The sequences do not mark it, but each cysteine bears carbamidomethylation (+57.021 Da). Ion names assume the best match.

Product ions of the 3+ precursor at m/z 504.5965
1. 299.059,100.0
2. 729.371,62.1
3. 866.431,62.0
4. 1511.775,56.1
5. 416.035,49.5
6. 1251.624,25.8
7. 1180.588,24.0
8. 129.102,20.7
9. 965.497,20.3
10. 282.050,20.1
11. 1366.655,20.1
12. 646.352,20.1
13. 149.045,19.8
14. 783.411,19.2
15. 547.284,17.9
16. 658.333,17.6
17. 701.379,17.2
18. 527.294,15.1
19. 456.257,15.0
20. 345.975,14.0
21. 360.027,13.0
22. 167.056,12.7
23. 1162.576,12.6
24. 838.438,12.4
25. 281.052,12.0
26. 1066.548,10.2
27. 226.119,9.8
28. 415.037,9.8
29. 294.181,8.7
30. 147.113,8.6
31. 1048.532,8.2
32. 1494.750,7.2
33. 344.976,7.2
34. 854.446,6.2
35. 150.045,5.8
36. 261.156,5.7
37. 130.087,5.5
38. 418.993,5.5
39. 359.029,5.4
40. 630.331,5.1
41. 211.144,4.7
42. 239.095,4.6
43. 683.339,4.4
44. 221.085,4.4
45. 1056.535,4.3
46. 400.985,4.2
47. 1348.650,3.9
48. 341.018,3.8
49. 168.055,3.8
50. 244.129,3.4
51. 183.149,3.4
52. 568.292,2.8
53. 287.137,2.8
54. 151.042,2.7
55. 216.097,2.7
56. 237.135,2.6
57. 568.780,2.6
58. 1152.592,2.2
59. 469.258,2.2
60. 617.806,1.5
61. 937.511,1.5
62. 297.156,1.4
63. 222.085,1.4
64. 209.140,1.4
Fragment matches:
129.102  y1-H2O
130.087  y1-NH3
147.113  y1
209.140  int HV-CO
216.097  int TN
237.135  int HV
244.129  y2-NH3
261.156  y2
287.137  int TNA
456.257  b4
527.294  b5
547.284  y5
617.806  b12-NH3++
646.352  y6
658.333  b6
683.339  b13++
701.379  a7
729.371  b7
783.411  y7
838.438  a8
854.446  y8
866.431  b8
965.497  b9
1048.532  b10-H2O
1056.535  y10
1066.548  b10
1152.592  a11
1162.576  b11-H2O
1180.588  b11
1251.624  b12
1348.650  b13-NH3
1511.775  prec
Matches:
- RIADAMAHVTNANK (confident)
Modified residues: none
Calculated monoisotopic mass: 1510.7674 Da
Error: +0.1 ppm
Matched intensity: 57%
Cleavages seen: 10 of 13
From protein: N-alpha-acetyltransferase 40 (LOC113498728, A0A7E5W2C7)
Location: 25-38
Organism: Trichoplusia ni
Neutral mass: 1510.768 Da
Order taken from the database: R1-D4

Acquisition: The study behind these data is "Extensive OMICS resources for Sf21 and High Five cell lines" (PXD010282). The study covers Spodoptera frugiperda and Trichoplusia ni. Experimental condition: strain: High Five; material: cells; extract: tryptic peptides, high pH reversed-phase prefractionated; method: MaxQuant Andromeda peak list, HCD FTMS. Proteins were subjected to digestion with trypsin. Where isotope peaks gave a fragment's charge, it was converted to its singly charged m/z.